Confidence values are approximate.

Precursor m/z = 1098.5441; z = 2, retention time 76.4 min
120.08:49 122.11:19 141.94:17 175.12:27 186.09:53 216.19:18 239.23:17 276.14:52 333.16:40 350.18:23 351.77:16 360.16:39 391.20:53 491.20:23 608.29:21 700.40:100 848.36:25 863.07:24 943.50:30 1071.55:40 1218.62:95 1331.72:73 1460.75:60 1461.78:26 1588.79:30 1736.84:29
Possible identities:
- ANFQFQEIFQNEPIVSER 0.99
Calculated mass: 2195.0647 Da | Error: +4.1 ppm | Taxon: Saccharomyces cerevisiae | Precursor neutral mass: 2195.074 Da | Order not fixed by the main ion series: A1-N2, Q4-F5, N11-E12, P13-V15, S16-E17
Identified fragments:
120.08 49 immonium F
122.11 19 n/a
141.94 17 n/a
175.12 27 y1
186.09 53 b2
216.19 18 n/a
239.23 17 n/a
276.14 52 int. FQ
333.16 40 b3
350.18 23 n/a
351.77 16 n/a
360.16 39 n/a
391.20 53 y3
491.20 23 n/a
608.29 21 b5
700.40 100 y6
848.36 25 b7-NH3
863.07 24 n/a
943.50 30 y8
1071.55 40 y9
1218.62 95 y10
1331.72 73 y11
1460.75 60 y12
1461.78 26 n/a
1588.79 30 y13
1736.84 29 n/a

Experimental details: The sample derives from Saccharomyces cerevisiae. Conditions of this sample: material: mitochondria; genotype: wild type; method: Orbitrap Exploris 480, DDA positive mode. Digestion of the proteins employed trypsin. The peptide ions were fragmented by HCD.